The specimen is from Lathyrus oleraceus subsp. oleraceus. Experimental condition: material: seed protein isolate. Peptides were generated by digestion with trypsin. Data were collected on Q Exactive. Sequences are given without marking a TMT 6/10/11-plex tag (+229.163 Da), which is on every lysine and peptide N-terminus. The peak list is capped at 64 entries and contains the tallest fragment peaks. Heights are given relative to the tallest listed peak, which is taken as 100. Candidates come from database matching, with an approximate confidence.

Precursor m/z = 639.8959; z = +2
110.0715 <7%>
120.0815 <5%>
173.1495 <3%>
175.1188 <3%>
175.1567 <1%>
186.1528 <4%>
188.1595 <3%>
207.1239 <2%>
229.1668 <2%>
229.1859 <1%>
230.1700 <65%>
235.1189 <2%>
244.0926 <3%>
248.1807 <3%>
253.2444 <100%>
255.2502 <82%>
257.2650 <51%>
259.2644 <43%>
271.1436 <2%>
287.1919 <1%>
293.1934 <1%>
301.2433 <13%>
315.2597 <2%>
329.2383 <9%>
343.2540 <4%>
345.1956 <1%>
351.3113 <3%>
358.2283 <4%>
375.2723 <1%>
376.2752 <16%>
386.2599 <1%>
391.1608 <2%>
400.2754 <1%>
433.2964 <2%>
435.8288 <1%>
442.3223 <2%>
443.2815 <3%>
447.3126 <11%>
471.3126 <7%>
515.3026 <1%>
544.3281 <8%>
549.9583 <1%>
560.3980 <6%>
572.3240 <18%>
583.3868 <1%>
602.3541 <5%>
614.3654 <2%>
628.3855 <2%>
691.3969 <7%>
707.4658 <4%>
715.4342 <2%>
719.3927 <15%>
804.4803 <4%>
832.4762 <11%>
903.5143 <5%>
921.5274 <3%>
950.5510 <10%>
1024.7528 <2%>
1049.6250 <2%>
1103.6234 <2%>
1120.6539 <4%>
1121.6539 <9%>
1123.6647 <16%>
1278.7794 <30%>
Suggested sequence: VGGEFLAK
Chance of being right: 99%
Modifications: only the fixed ones
Theoretical neutral mass: 1277.7749 Da
Precursor mass error: +1.8 ppm
Bond coverage: 7 of 7
Measured neutral mass: 1277.777 Da
Annotation:
Imm-F: 120.0815
whole tag: 230.1700
a1: 301.2433
b1: 329.2383
y1: 376.2752
b2: 386.2599
b3: 443.2815
y2: 447.3126
a4: 544.3281
y3: 560.3980
b4: 572.3240
a5: 691.3969
y4: 707.4658
b5: 719.3927
a6: 804.4803
b6: 832.4762
b7: 903.5143
y7: 950.5510
precursor: 1278.7794